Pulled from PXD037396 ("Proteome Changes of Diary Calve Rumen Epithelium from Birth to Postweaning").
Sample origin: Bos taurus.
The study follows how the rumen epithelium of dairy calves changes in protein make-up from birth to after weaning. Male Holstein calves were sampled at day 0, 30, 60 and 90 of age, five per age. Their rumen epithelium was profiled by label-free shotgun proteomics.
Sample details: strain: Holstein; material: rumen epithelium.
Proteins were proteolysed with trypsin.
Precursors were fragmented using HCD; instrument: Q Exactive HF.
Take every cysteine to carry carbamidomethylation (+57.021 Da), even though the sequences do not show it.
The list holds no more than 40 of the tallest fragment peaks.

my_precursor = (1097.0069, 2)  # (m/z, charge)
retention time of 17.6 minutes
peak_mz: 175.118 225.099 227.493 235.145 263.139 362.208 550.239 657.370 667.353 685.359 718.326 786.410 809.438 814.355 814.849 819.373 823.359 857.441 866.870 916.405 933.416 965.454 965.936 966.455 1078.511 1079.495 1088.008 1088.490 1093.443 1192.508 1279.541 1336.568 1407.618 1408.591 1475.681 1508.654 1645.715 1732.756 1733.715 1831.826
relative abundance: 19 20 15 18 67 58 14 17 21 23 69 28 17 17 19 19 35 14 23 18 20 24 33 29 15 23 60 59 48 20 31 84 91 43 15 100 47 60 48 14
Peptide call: YVVVSHTAGSVCNTPASCQR, probability 0.99
Molecular formula: C90H145N29O31S2
Precursor error: -5.0 ppm
Matched intensity: 85%
Protein match: Peptidoglycan recognition protein 1 (PGLYRP1, Q8SPP7)
Position in protein: 50-69
Protein's organism: Bos taurus
Assigned peaks: {"y1": 175.118, "int SH": 225.099, "a2": 235.145, "b2": 263.139, "b3": 362.208, "y4": 550.239, "a6": 657.370, "b6-H2O": 667.353, "b6": 685.359, "y6": 718.326, "b7": 786.410, "y15-H2O(2+)": 814.355, "y15-NH3(2+)": 814.849, "y7": 819.373, "y15(2+)": 823.359, "b8": 857.441, "y16(2+)": 866.870, "y17(2+)": 916.405, "y8": 933.416, "y18(2+)": 965.936, "precursor-H2O(2+)": 1088.008, "precursor-NH3(2+)": 1088.490, "y9": 1093.443, "y10": 1192.508, "y11": 1279.541, "y12": 1336.568, "y13": 1407.618, "b14": 1475.681, "y14": 1508.654, "y15": 1645.715, "y16": 1732.756, "y17": 1831.826}